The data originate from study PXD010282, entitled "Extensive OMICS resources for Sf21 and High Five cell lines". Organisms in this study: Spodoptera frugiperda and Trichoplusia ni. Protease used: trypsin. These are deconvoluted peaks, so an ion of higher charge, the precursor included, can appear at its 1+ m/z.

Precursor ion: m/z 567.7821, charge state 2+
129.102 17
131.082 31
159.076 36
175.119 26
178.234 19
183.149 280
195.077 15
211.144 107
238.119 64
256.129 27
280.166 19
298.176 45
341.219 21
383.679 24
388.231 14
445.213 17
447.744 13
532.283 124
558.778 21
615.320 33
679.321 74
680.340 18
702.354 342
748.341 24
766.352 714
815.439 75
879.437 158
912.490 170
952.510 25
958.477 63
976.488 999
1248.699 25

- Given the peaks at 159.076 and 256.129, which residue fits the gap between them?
  Gap 97.053: proline (P), residue mass 97.053.

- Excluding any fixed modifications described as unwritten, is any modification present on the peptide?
  Yes, this peptide carries oxidation on M6.

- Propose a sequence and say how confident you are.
  ASPISM(+15.99)GSNVR 0.99

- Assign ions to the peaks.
  131.082 a2, 159.076 b2, 175.119 y1, 183.149 int. PI-CO, 211.144 int. PI, 238.119 b3-H2O, 256.129 b3, 280.166 int. SPI-H2O, 298.176 int. SPI, 383.679 y7^2+, 388.231 y3, 445.213 int. PISM(+15.99), 532.283 y5, 558.778 precursor-H2O^2+, 615.320 y6-CH4SO, 679.321 y6, 702.354 y7-CH4SO, 748.341 y7-H2O, 766.352 y7, 815.439 y8-CH4SO, 879.437 y8, 912.490 y9-CH4SO, 958.477 y9-H2O, 976.488 y9

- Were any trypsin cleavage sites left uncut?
  Missed sites: 0.